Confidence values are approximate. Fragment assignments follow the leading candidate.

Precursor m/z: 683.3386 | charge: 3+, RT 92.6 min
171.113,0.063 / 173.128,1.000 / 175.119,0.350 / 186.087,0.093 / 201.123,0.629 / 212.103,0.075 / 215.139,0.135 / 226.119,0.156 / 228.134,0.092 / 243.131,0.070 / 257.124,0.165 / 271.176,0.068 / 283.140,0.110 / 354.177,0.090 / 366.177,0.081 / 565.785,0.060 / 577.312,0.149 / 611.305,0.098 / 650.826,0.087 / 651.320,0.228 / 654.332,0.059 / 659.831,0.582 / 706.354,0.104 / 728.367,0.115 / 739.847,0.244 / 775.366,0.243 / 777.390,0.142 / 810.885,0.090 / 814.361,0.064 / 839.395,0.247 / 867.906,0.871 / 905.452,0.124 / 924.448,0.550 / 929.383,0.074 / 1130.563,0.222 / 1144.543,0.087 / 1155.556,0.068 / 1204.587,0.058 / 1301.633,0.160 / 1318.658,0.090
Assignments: 173.128 is a2; 867.906 is y16²⁺; 201.123 is b2; 659.831 is y11²⁺; 175.119 is y1; 839.395 is y15²⁺; 739.847 is y12²⁺; 775.366 is y13²⁺; 651.320 is y11-NH3²⁺; 257.124 is int GGAA; 1301.633 is y11-NH3; 611.305 is y10²⁺; 186.087 is int GGA; 228.134 is int IGG; 1318.658 is y11; 810.885 is y14²⁺; 650.826 is y11-H2O²⁺; 171.113 is int IG; 1204.587 is y10-NH3
Possible peptides:
* TVIGGAAC[Carbamidomethyl]PPSMIAEFRDR: 0.98
Mods: carbamidomethylation on C8
Elemental formula: C87H142N26O27S2
Calculated mass: 2046.9979 Da
Mass error: -1.9 ppm
Cleavages seen: 9 of 18
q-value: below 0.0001
From protein: 3-methylmercaptopropionyl-CoA ligase (dmdB, Q5LRT0)
Residues: 299-317
Measured neutral mass: 2046.994 Da

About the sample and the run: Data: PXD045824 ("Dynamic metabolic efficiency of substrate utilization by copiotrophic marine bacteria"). Species listed for the study: Alteromonas macleodii and Ruegeria pomeroyi DSS-3. Sample details: strain: DSS-3; material: cells; medium: glucose + acetate. Proteolytic enzyme: trypsin. Run on Orbitrap Fusion.